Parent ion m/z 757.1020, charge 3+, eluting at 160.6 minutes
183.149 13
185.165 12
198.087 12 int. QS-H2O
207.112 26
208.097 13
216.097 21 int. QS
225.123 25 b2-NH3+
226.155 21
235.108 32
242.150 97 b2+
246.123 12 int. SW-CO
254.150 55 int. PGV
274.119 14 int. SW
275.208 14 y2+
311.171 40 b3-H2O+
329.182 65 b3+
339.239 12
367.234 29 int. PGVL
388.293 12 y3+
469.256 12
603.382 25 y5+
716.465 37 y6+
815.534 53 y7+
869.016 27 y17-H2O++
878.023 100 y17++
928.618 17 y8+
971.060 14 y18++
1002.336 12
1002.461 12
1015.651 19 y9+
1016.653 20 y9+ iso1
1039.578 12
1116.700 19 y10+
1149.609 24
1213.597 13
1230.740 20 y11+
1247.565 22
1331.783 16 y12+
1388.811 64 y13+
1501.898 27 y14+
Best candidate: IQSWPGVLGTNTSIVLSQLKK [99%]
PTMs: none; Precursor mass error: +0.0 ppm; Backbone bonds with an ion: 15 of 20; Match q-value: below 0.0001; Source protein: Transcriptional regulator, AsnC family (CT1412, Q8KCK3); Position in protein: 125-145; Measured neutral mass: 2268.284 Da; Residues whose order the peaks leave open: I1-Q2, P5-V7, S17-Q18

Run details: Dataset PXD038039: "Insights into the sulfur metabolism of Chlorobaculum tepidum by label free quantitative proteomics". Organism of origin: Chlorobaculum tepidum TLS. Sample details: material: whole cell lysate; time: 40 hours post incubation. The proteins had been digested by trypsin. Fragmentation: HCD.